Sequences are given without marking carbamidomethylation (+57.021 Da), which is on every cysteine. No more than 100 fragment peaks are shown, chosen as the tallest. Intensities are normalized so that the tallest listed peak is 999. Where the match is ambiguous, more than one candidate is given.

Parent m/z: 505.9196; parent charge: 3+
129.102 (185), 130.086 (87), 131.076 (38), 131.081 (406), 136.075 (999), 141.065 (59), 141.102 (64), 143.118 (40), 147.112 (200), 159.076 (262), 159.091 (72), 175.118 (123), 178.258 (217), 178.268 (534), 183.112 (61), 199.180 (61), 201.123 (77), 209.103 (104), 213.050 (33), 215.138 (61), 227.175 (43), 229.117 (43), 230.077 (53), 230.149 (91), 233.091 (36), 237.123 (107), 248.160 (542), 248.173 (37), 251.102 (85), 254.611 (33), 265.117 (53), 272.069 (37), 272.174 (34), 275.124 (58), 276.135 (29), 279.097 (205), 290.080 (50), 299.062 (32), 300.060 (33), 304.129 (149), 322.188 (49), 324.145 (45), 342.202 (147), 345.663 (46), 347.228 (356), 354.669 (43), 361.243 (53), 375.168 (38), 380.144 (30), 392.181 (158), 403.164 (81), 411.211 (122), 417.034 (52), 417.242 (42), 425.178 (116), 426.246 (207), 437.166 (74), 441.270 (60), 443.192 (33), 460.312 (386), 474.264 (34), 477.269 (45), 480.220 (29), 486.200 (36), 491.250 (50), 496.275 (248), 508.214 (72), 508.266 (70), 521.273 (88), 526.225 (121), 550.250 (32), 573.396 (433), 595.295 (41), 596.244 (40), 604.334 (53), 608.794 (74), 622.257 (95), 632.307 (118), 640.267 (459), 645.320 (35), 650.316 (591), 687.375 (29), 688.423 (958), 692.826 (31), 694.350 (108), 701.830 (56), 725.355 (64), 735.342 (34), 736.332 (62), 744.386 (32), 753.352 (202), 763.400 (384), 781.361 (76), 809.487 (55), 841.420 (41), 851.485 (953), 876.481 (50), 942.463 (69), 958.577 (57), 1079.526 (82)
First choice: HATDTNLIECLTK (99%)
Mods: only the fixed ones; Elemental formula: C63H106N18O23S; Calculated monoisotopic mass: 1514.7399 Da; Explained intensity: 28%; Observed mass: 1514.737 Da; Residues the ladder does not order: H1-A2, T3-D4
Assigned peaks: 147.112: y1 | 248.160: y2 | 361.243: y3 | 521.273: y4 | 650.316: y5 | 763.400: y6 | 876.481: y7 | 209.103: b2 | 425.178: b4 | 526.225: b5 | 640.267: b6 | 753.352: b7 | 129.102: y1-H2O | 130.086: y1-NH3 | 230.149: y2-H2O | 632.307: y5-H2O | 595.295: y10-NH3(2+) | 645.320: y11-H2O(2+) | 508.214: b5-H2O | 254.611: b5-H2O(2+) | 622.257: b6-H2O | 735.342: b7-H2O | 725.355: a7 | 375.168: int CLT | 403.164: int IEC
Probably co-isolated: GTYDILVTK (2+, m/z 505.28): 159.076: b2 | 347.228: y3 | 437.166: b4 | 460.312: y4 | 550.250: b5 | 573.396: y5 | 688.423: y6 | 851.485: y7

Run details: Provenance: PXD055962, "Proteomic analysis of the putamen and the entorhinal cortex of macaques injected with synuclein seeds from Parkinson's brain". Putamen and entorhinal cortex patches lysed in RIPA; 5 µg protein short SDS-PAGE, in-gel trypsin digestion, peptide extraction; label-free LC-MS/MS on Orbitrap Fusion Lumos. Proteins were subjected to digestion with trypsin. The instrument in this experiment was Orbitrap Fusion Lumos; ions were fragmented by HCD.